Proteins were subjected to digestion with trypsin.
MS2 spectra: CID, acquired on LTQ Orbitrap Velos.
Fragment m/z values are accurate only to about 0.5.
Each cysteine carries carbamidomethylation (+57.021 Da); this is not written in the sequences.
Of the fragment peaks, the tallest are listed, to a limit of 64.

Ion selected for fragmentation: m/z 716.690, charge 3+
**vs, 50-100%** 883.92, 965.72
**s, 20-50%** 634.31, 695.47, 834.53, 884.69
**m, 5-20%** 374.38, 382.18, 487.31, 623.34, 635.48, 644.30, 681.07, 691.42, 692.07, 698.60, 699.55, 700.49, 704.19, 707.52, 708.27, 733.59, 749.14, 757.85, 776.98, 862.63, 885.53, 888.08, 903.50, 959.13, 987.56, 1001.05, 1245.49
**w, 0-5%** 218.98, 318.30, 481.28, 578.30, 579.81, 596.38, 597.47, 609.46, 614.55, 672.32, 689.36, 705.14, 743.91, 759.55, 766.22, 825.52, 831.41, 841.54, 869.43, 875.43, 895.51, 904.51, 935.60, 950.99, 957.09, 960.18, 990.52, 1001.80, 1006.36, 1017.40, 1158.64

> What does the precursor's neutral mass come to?
2147.048 Da, which is the difference m/z − 1.00728 multiplied by 3.

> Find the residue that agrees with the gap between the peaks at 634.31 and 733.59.
The gap amounts to 99.28; the matching residue is valine (V) at residue mass 99.07.

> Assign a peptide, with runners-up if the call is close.
M(+15.99)AYVDIGHPSAQEVFLAQR (secure)

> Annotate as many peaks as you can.
- b2, 218.98
- y3, 374.38
- b3, 382.18
- b4, 481.28
- y4, 487.31
- b5-H2O, 578.30
- b11(2+), 579.81
- b5, 596.38
- y11(2+), 623.34
- y5, 634.31
- y5 13C, 635.48
- b6-H2O, 691.42
- y12(2+), 692.07
- y6, 733.59
- b14(2+), 757.85
- b7, 766.22
- y14(2+), 776.98
- b15(2+), 831.41
- y15(2+), 834.53
- y7, 862.63
- y16(2+), 883.92
- b16(2+), 888.08
- b8, 903.50
- y17(2+), 965.72
- b18(2+), 987.56
- y8, 990.52
- y18(2+), 1001.05
- b11, 1158.64
- y11, 1245.49

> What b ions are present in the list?
b2, b3, b4, b5, b7, b8, b11, b14, b15, b16 and b18.